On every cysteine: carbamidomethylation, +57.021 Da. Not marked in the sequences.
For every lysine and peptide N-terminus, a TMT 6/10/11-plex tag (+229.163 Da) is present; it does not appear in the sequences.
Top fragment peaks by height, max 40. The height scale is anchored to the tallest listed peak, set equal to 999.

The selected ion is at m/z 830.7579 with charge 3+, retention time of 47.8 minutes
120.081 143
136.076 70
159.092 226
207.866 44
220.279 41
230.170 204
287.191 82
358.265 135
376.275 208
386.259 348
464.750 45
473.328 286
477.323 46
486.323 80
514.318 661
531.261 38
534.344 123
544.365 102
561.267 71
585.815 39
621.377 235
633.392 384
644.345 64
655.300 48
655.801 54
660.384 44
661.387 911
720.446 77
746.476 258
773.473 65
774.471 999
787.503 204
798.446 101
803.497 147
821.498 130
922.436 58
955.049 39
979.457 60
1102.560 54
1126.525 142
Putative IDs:
  DADIYN[Deamidated]GFWGGSGVTVSGTK (98%)
Modifications: deamidation on N6
Elemental formula: C106[13C]8H170N24[15N]2O36
Calculated monoisotopic mass: 2489.2480 Da
Mass error: +1.5 ppm
Matched intensity: 28%
Cleavages seen: 11 of 19
From protein: Nicotinate phosphoribosyltransferase (DQK91_17175, A0A6P1ZCP4)
Protein positions: 269-288
Measured neutral mass: 2489.252 Da
Fragment matches: 376.275 y1, 477.323 y2, 534.344 y3, 621.377 y4, 720.446 y5, 821.498 y6, 531.261 b3, 644.345 b4, 922.436 b6, 979.457 b7, 1126.525 b8, 358.265 y1-H2O, 120.081 Imm-F, 136.076 Imm-Y, 159.092 Imm-W, 230.170 tag ion

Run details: Source species: Oceanidesulfovibrio marinus. Sample details: run type: fraction series; strain: CS1; material: cells. Peptides were generated by digestion with trypsin. The measurements used Q Exactive Plus as the mass spectrometer and HCD for fragmentation.